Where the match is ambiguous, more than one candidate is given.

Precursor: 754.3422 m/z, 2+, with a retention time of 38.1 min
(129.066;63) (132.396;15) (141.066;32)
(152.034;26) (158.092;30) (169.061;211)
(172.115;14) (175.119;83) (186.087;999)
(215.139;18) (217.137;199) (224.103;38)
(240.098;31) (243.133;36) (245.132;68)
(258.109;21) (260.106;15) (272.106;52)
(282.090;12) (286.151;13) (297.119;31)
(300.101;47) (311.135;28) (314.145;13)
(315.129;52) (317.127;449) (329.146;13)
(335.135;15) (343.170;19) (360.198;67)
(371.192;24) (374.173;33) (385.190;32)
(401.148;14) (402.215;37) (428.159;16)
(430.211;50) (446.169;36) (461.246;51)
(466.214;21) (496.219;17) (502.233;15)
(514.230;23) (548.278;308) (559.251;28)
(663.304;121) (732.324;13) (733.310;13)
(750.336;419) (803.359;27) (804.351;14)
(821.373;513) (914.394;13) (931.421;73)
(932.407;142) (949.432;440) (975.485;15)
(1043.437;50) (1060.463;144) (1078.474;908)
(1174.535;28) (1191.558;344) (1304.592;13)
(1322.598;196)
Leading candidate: GQMIEQASDSTGQR
Match confidence: 99%
Mods: none; Calculated monoisotopic mass: 1506.6733 Da; Mass error: -2.3 ppm; Backbone bonds with an ion: 11 of 13; Source protein: Uncharacterized protein (Mp_1g11000, A0AAF6ANV0); Order taken from the database: G1-Q2, G12-Q13
Peak annotations:
a2	158.09
b2-NH3	169.06
y1	175.12
b2	186.09
int(IE-CO)	215.14
int(MI-CO)	217.14
int(EQ-H2O)	240.10
int(IE)	243.13
int(MI)	245.13
int(EQ)	258.11
int(QM)	260.11
y2-NH3	286.15
b3-NH3	300.10
int(EQA-H2O)	311.14
b3	317.13
int(EQA)	329.15
y3-NH3	343.17
y3	360.20
int(IEQ)	371.19
int(MIE)	374.17
a4	402.22
b4	430.21
y4	461.25
y9-H2O++	466.21
int(QMIE)	502.23
y5	548.28
b5	559.25
y6	663.30
y7-H2O	732.32
y7-NH3	733.31
y7	750.34
y8-H2O	803.36
y8-NH3	804.35
y8	821.37
y9-H2O	931.42
y9-NH3	932.41
y9	949.43
y10-H2O	1060.46
y10	1078.47
y11-NH3	1174.54
y11	1191.56
y12-H2O	1304.59
y12	1322.60

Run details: Organism: Marchantia polymorpha. Proteolytic enzyme: trypsin. How were the spectra acquired? On Orbitrap Exploris 480, using HCD.